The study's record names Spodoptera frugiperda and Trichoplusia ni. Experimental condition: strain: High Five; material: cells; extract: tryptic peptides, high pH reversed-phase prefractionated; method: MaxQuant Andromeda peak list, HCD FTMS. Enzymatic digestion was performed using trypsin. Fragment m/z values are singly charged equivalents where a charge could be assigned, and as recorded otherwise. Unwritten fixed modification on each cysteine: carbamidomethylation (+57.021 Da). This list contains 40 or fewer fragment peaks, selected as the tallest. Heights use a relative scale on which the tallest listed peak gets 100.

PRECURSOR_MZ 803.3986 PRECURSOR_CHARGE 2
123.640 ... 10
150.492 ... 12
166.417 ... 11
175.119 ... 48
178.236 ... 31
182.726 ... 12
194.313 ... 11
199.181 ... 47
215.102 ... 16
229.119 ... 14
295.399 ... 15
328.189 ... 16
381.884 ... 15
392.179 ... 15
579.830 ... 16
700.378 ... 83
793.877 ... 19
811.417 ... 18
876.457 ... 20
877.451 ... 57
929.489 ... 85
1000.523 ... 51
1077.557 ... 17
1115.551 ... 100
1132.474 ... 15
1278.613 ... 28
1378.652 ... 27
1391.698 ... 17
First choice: VDLYDATQPWIER (confidence 0.99)
PTMs: none
Molecular formula: C73H108N18O23
Calculated monoisotopic mass: 1604.7835 Da
Share of listed intensity explained: 59%
Backbone bonds with an ion: 7 of 12
Identified fragments: y9+ (1115.55), y7+ (929.49), y5+ (700.38), y8+ (1000.52), y1+ (175.12), y10+ (1278.61), y6-NH3+ (811.42), y11+ (1391.70), b3+ (328.19), b2+ (215.10), int. DLY (392.18), int. DL (229.12)